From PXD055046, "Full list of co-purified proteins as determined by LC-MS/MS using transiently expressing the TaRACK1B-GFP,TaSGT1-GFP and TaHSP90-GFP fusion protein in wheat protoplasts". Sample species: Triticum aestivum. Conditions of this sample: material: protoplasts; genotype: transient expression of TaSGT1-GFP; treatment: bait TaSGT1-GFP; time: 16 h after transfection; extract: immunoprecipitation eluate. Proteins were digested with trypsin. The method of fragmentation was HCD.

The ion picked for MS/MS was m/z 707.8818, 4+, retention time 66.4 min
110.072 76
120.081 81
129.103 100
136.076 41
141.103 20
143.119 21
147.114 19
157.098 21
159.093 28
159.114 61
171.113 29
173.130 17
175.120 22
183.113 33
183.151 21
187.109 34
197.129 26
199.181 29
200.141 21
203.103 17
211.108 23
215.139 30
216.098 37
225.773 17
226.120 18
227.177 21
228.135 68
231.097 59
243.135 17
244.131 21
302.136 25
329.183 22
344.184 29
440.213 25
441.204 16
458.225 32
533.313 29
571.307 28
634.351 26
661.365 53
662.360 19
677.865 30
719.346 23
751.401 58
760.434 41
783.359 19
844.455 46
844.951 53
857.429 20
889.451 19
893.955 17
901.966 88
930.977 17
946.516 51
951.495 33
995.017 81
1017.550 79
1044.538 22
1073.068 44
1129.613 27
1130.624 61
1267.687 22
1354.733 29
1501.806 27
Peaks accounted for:
y1 +K: 147.114
y4 +TER: 533.313
y5 +Q: 661.365
y6 +V: 760.434
y7 +W: 946.516
y8 +A: 1017.550
y9 +L: 1130.624
y10 +H: 1267.687
y10++: 634.351
y11 +S: 1354.733
y11++: 677.865
y12 +F: 1501.806
y12++: 751.401
y14++ +SV: 844.455
y15++ +D: 901.966
y16++ +V: 951.495
y17++ +S: 995.017
y18++ +V: 1044.538
y19++ +G: 1073.068
y20++ +L: 1129.613
b2 +IN: 228.135
b3 +T: 329.183
b4 +E: 458.225
b5 +I: 571.307
y1-H2O: 129.103
b2-NH3: 211.108
b4-H2O: 440.213
b4-NH3: 441.204
a2: 200.141
internal-LG-CO: 143.119
internal-GV: 157.098
internal-VS-CO: 159.114
internal-LG: 171.113
internal-VS: 187.109
internal-IL-CO: 199.181
internal-TE-CO: 203.103
internal-EI-CO: 215.139
internal-NT: 216.098
internal-GVS-H2O: 226.120
internal-IL: 227.177
internal-TE: 231.097
internal-EI: 243.135
internal-GVS: 244.131
internal-SVD: 302.136
internal-TEI: 344.184
immonium H: 110.072
immonium F: 120.081
immonium W: 159.093
y14++ isotope: 844.951
ID: INTEILGVSVDSVFSHLAWVQTERK [0.50]; else LNTEILGVSVDSVFSHLAWVQTERK [0.50]
The sequence fits with Ile and with Leu.
Measured neutral mass: 2827.498 Da